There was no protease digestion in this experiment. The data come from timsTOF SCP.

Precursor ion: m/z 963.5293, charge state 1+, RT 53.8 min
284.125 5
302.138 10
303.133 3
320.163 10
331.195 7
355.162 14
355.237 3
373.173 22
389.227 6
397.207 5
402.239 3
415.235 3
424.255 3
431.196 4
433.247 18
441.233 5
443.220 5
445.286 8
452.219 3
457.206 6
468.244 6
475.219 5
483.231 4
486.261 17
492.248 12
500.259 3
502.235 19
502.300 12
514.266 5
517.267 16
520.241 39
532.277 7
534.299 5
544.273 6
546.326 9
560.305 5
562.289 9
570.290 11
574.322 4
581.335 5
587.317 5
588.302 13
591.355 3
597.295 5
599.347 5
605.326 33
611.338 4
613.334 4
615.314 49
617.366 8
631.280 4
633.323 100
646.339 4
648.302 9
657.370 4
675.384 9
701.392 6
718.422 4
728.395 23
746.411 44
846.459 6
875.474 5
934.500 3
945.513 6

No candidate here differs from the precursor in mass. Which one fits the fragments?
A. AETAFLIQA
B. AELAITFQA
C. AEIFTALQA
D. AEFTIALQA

A = AETAFLIQA. Matches among the b and y ions: 7 for A, 2 for B, 5 for C and 5 for D.

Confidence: 95%
Fragment annotation:
ion	m/z
y3	331.195
y5	591.355
b3	302.138
b4	373.173
b5	520.241
b6	633.323
b7	746.411
y5-NH3	574.322
y8-NH3	875.474
b4-H2O	355.162
b5-H2O	502.235
b6-H2O	615.314
b7-H2O	728.395
a5	492.248
a6	605.326
a7	718.422
parent-H2O	945.513
int. TAF	320.163
int. LIQ	355.237
int. TAFL	433.247
int. AFLI	445.286
int. FLIQ	502.300